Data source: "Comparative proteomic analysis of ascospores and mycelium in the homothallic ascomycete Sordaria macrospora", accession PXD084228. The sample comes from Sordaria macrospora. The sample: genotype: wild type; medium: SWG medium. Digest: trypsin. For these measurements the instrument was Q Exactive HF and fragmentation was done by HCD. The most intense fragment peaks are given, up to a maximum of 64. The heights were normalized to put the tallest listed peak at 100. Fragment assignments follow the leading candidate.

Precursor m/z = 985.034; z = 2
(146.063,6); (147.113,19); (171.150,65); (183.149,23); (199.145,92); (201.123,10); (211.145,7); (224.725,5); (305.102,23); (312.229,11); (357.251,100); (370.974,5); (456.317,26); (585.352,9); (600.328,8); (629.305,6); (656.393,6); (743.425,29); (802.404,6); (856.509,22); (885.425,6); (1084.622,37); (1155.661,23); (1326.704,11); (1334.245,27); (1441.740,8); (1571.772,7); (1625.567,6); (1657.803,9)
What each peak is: 147.11: y1; 171.15: a2; 183.15: internal PI-CO; 199.15: b2; 201.12: internal LS; 211.15: internal PI; 312.23: b3; 357.25: y3; 456.32: y4; 585.35: y5; 656.39: y6; 743.43: y7; 856.51: y8; 885.43: b9; 1084.62: y10; 1155.66: y11; 1326.70: y13; 1441.74: y14; 1657.80: y16
Rank 1: VVLSEDGNAVEISAEVPIK (prob. 99%)
Mods: none
Calculated mass: 1968.0415 Da
Matched intensity: 84%
Bonds covered: 13 of 18
Source protein: Beta-mannosidase B (SMACR_01576, A0A8S8ZWR7)
Measured neutral mass: 1968.053 Da